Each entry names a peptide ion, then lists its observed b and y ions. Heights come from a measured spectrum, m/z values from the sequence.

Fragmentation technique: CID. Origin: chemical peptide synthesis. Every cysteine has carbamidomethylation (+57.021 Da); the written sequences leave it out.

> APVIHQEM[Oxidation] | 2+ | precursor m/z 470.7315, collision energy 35
[
	[435.213]=999 "y7^2"
	[772.366]=320 "y6"
	[673.297]=260 "y5"
	[775.410]=240 "b7"
	[560.213]=230 "y4"
	[518.309]=140 "b5"
	[386.687]=120 "y6^2"
	[169.097]=100 "b2"
	[166.053]=90 "y1"
	[381.250]=90 "b4"
	[646.367]=90 "b6"
	[268.166]=80 "b3"
	[423.154]=80 "y3"
	[388.208]=40 "b7^2"
	[295.096]=30 "y2"
	[869.419]=30 "y7"
]

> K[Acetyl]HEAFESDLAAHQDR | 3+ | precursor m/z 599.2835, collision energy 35
[
	[744.839]=999 "y13^2"
	[626.300]=869 "y5"
	[555.263]=859 "y4"
	[986.421]=709 "b8"
	[697.338]=699 "y6"
	[308.172]=639 "b2"
	[405.714]=609 "y7^2"
	[811.366]=539 "b14^2"
	[418.204]=370 "y3"
	[680.318]=340 "y12^2"
	[493.714]=320 "b8^2"
	[813.369]=310 "y14^2"
	[506.744]=280 "y9^2"
	[278.135]=230 "y4^2"
	[644.799]=230 "y11^2"
	[550.256]=220 "b9^2"
	[784.362]=220 "b6"
	[313.654]=180 "y5^2"
	[349.172]=180 "y6^2"
	[437.214]=170 "b3"
	[655.320]=160 "b5"
	[810.422]=150 "y7"
	[689.823]=140 "b12^2"
	[1241.580]=140 "b11"
	[571.265]=130 "y10^2"
	[508.251]=120 "b4"
	[585.775]=120 "b10^2"
	[1099.505]=110 "b9"
	[753.852]=100 "b13^2"
	[1012.481]=100 "y9"
	[1170.543]=100 "b10"
	[290.146]=80 "y2"
	[392.685]=80 "b6^2"
	[436.201]=70 "b7^2"
	[925.449]=70 "y8"
	[175.119]=60 "y1"
	[463.228]=50 "y8^2"
	[621.293]=50 "b11^2"
	[871.394]=50 "b7"
	[1141.523]=30 "y10"
	[1288.592]=10 "y11"
]

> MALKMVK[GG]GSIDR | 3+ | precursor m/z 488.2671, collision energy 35
[
	[666.377]=999 "y11^2"
	[630.858]=879 "y10^2"
	[547.283]=480 "y5"
	[458.759]=360 "b7^2"
	[395.214]=290 "y6^2"
	[574.316]=250 "y9^2"
	[674.373]=200 "b6"
	[203.085]=140 "b2"
	[175.119]=130 "y1"
	[444.264]=130 "b4"
	[403.230]=70 "y3"
	[316.169]=50 "b3"
	[530.786]=40 "b9^2"
	[575.304]=40 "b5"
	[510.269]=30 "y8^2"
	[644.841]=30 "b11^2"
	[789.421]=30 "y6"
	[290.146]=20 "y2"
	[587.328]=20 "b10^2"
	[1019.530]=20 "y8"
]

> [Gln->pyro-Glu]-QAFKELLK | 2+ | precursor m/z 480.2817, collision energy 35
[
	[502.324]=999 "y4"
	[813.451]=939 "b7"
	[700.366]=759 "b6"
	[373.281]=599 "y3"
	[389.247]=599 "y6^2"
	[587.282]=559 "b5"
	[630.419]=430 "y5"
	[147.113]=350 "y1"
	[260.197]=340 "y2"
	[458.240]=130 "b4"
	[315.713]=100 "y5^2"
	[777.487]=80 "y6"
	[424.766]=50 "y7^2"
	[330.145]=30 "b3"
	[183.076]=20 "b2"
	[407.229]=10 "b7^2"
]

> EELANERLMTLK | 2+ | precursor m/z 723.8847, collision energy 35
[
	[594.842]=999 "y10^2"
	[1300.657]=639 "b11"
	[659.363]=480 "y11^2"
	[1086.525]=380 "b9"
	[1187.573]=360 "b10"
	[1004.556]=340 "y8"
	[1188.677]=280 "y10"
	[1075.593]=260 "y9"
	[761.470]=220 "y6"
	[361.245]=160 "y3"
	[260.197]=120 "y2"
	[538.300]=120 "y9^2"
	[650.832]=120 "b11^2"
	[890.513]=120 "y7"
	[955.484]=120 "b8"
	[605.369]=100 "y5"
	[842.400]=100 "b7"
	[259.092]=80 "b2"
	[492.285]=80 "y4"
	[686.299]=80 "b6"
	[372.177]=60 "b3"
	[443.214]=60 "b4"
	[502.781]=60 "y8^2"
	[557.257]=40 "b5"
	[1317.719]=40 "y11"
	[478.246]=20 "b8^2"
	[543.766]=20 "b9^2"
]